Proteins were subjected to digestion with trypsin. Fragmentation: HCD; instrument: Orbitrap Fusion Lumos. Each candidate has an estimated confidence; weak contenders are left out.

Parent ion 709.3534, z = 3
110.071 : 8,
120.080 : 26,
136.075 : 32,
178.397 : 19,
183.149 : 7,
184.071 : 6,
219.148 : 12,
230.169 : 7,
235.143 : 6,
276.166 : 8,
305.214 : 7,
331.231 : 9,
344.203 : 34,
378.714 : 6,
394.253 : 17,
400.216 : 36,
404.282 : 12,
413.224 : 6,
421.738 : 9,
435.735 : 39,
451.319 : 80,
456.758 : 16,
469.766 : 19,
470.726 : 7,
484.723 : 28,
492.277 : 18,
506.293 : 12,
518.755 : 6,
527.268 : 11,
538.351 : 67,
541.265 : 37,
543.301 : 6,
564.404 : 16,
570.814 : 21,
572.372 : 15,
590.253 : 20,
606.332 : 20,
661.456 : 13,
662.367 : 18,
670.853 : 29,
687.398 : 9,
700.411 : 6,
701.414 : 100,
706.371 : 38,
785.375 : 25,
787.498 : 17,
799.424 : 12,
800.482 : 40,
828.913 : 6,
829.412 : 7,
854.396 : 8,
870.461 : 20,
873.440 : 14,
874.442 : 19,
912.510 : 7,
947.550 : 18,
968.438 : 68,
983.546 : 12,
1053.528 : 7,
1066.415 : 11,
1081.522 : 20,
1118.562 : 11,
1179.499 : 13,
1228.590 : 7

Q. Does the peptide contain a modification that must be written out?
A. Reportable modification: yes; a TMTpro tag on the N-terminus, phosphorylation on S2, phosphorylation on S5 and a TMTpro tag on K12.

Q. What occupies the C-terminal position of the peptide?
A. K (lysine).

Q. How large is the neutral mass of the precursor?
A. With 1.00728 as the proton mass, (m/z − 1.00728) × 3 = 2125.038 Da.

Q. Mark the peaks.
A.
mz,ion
120.080,immonium F
136.075,immonium Y
305.214,intact tag
404.282,b1
451.319,y1
538.351,y2
572.372,b3-H3PO4
687.398,b4-H3PO4
701.414,y3
785.375,b4
800.482,y4
854.396,b5-H3PO4
947.550,y5
968.438,b6-H3PO4
1066.415,b6
1081.522,b7-H3PO4
1179.499,b7
1228.590,b8-H3PO4

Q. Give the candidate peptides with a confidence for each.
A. [+304.2071]-VS[+79.9663]VDS[+79.9663]NLFVYSK[+304.2071], secure

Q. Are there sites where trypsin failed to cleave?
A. Missed sites: 0.

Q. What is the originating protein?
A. DmX-like protein 2 (DMXL2, Q8TDJ6), residues 1139 to 1150.